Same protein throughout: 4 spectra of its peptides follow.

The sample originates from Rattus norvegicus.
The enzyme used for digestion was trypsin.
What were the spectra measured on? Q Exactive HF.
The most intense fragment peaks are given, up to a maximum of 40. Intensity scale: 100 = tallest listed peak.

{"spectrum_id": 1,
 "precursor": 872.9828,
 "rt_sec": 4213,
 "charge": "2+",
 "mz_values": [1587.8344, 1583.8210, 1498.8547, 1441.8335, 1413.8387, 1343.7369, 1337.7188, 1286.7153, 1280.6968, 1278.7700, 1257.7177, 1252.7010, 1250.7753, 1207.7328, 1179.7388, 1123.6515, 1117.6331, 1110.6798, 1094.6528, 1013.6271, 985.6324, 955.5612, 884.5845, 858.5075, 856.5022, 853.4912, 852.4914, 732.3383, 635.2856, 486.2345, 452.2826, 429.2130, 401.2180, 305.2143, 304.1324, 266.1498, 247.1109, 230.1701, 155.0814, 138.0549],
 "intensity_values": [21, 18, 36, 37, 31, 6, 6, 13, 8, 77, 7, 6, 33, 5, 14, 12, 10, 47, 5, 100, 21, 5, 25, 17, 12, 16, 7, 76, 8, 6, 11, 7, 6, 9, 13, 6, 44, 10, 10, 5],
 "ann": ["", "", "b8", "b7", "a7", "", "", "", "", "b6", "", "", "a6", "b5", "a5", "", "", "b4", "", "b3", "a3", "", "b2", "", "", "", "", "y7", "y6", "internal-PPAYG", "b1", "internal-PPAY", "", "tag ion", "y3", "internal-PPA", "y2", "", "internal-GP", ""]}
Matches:
#1 (+304.21)-FK(+304.21)EPPAYGPM	very high, 99%

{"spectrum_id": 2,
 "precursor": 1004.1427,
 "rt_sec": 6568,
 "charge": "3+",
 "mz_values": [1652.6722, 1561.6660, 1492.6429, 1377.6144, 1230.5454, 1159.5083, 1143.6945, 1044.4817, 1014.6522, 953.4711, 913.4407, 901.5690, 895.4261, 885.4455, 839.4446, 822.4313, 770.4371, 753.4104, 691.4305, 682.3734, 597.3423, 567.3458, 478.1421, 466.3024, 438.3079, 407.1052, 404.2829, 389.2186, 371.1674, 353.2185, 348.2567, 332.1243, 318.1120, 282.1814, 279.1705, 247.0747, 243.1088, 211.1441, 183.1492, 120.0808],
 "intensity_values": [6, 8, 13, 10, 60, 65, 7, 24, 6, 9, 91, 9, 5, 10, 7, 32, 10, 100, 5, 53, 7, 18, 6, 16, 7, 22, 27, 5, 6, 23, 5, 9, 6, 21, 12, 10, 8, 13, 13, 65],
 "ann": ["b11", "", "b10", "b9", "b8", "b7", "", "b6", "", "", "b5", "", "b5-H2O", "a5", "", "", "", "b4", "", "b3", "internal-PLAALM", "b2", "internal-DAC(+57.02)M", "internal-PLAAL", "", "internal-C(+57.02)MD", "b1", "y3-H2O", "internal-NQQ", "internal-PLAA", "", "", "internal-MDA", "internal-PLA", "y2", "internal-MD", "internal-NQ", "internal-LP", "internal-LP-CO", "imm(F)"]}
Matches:
#1 (+304.21)-VYDAC(+57.02)MDAFDC(+57.02)LPLAALMNQQFL	very high, 99%

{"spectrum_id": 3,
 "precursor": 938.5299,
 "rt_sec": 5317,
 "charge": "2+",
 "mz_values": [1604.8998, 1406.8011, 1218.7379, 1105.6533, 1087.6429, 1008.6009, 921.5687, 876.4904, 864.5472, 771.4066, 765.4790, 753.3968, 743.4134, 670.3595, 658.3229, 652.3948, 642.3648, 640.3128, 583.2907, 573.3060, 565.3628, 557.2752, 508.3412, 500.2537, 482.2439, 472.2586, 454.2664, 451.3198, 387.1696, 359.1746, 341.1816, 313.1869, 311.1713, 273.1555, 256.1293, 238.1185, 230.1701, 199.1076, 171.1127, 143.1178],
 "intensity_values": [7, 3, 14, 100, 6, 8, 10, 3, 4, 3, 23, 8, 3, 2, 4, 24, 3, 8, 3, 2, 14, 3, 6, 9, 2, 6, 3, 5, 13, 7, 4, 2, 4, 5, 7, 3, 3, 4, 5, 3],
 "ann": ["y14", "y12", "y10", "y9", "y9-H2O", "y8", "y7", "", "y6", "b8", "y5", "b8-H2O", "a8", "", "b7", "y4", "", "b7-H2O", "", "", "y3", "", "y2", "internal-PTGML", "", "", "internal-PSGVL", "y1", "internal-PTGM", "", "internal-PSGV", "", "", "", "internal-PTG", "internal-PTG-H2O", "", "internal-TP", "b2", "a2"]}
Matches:
#1 GLTPTGMLPSGVLSGGK(+304.21)	very high, 99%

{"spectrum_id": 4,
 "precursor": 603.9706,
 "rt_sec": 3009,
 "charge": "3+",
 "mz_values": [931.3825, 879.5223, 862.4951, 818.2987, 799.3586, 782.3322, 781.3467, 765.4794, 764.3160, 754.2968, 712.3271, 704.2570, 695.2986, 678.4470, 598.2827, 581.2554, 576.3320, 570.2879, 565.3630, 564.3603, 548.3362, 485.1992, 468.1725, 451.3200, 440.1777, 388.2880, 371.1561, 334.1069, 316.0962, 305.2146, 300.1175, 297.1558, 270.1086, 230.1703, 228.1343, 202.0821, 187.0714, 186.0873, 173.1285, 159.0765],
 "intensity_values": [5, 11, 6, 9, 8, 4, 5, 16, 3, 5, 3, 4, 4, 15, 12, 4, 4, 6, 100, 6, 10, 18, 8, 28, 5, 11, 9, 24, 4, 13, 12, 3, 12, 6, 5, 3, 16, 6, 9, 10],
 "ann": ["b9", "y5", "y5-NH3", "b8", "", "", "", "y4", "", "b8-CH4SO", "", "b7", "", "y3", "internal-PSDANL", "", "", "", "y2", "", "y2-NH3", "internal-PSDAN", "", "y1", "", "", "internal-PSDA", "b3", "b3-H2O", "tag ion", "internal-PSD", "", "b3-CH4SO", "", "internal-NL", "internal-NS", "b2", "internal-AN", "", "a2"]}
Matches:
#1 DAM(+15.99)PSDANLNSINK(+304.21)	very high, 99%

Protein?
Protein phosphatase 3 catalytic subunit alpha (Ppp3ca, P63329).

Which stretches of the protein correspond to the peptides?
VYDACMDAFDCLPLAALMNQQFL (174-196), FKEPPAYGPM (218-227), GLTPTGMLPSGVLSGGK (425-441), DAMPSDANLNSINK (488-501).

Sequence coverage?
64 out of 521 residues (12%).